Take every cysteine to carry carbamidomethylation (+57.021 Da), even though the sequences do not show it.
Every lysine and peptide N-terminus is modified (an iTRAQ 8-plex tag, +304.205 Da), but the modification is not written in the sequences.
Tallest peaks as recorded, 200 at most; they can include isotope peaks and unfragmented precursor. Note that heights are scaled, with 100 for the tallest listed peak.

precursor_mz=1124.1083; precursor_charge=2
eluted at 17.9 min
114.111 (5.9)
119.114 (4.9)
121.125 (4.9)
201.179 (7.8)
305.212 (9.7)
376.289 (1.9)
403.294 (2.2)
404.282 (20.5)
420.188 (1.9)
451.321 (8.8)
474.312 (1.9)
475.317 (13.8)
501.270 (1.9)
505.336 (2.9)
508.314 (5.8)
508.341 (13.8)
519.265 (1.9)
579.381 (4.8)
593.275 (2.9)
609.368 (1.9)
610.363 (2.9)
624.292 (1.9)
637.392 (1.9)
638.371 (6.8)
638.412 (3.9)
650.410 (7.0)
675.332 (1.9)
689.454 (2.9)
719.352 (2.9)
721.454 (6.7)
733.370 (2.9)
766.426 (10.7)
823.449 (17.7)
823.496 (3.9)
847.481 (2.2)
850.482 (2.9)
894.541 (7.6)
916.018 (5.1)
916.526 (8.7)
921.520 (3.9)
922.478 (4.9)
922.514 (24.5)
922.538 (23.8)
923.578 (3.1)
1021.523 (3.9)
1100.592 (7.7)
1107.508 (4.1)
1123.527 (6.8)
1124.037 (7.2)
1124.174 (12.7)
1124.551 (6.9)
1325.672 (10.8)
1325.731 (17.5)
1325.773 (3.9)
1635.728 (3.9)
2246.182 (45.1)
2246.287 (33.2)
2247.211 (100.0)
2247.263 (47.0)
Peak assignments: y1 = 451.32; y2 = 508.34; y3 = 579.38; y4 = 650.41; y5 = 721.45; y6 = 850.48; y8 = 1100.59; y11 = 1325.67; y16++ = 922.48; b1 = 404.28; b2 = 475.32; b3 = 638.37; b4 = 766.43; b5 = 823.45; b6 = 922.54; a1 = 376.29; a3 = 610.36; a6 = 894.54; p = 2247.21; internal AYQG = 420.19; cleaved tag = 305.21; reporter = 114.11; reporter = 119.11
Top hit: VAYQGVPGAYSEAAAGK (prob. 99%)
Monoisotopic mass: 2246.2157 Da
Cleavages seen: 13 of 16
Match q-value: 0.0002

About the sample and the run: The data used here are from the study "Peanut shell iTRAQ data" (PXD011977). Taxonomy: Arachis hypogaea. The sample: run type: fraction series; material: shell; extract: high-pH reversed-phase peptide fraction; itraq channels: mixed treatment conditions. The protease used was trypsin. The instrument used was TripleTOF 5600.